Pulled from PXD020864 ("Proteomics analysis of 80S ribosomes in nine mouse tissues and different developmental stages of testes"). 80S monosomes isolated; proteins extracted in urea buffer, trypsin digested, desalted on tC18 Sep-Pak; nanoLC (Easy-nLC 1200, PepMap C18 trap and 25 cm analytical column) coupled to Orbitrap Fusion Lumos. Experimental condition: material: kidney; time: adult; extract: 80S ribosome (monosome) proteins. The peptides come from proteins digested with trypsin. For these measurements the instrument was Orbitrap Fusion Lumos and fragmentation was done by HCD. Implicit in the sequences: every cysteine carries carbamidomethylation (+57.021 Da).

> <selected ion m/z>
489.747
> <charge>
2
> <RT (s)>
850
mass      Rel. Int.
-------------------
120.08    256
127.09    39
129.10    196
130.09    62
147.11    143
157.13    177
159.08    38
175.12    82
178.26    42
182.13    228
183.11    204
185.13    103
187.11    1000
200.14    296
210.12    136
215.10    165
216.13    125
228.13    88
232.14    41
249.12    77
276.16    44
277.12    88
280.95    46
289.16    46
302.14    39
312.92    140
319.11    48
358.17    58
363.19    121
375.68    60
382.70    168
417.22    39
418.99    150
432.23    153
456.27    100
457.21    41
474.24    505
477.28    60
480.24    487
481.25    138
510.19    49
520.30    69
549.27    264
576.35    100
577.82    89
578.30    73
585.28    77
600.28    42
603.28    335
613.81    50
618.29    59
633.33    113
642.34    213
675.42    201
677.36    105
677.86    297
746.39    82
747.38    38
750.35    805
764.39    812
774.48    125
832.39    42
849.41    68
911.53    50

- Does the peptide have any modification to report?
  No.

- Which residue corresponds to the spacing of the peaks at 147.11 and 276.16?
  A gap of 129.05 fits glutamate (E), residue mass 129.04.

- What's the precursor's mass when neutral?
  Mass (neutral) 977.479 Da, computed as (m/z − 1.00728) × 2.

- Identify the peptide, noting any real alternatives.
  DVSKWSEK, near certain

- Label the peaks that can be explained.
  129.10 y_1-H2O, 130.09 y_1-NH3, 147.11 y_1, 187.11 a_2, 215.10 b_2, 276.16 y_2, 302.14 b_3, 363.19 y_3, 382.70 y_6++, 432.23 y_7++, 549.27 y_4, 677.36 y_5, 746.39 y_6-H2O, 764.39 y_6, 832.39 b_7
Looks chimeric with: QVFEGQNR, 2+, precursor 489.24. Ions: 175.12 y_1, 228.13 b_2, 289.16 y_2, 417.22 y_3, 474.24 y_4, 603.28 y_5, 750.35 y_6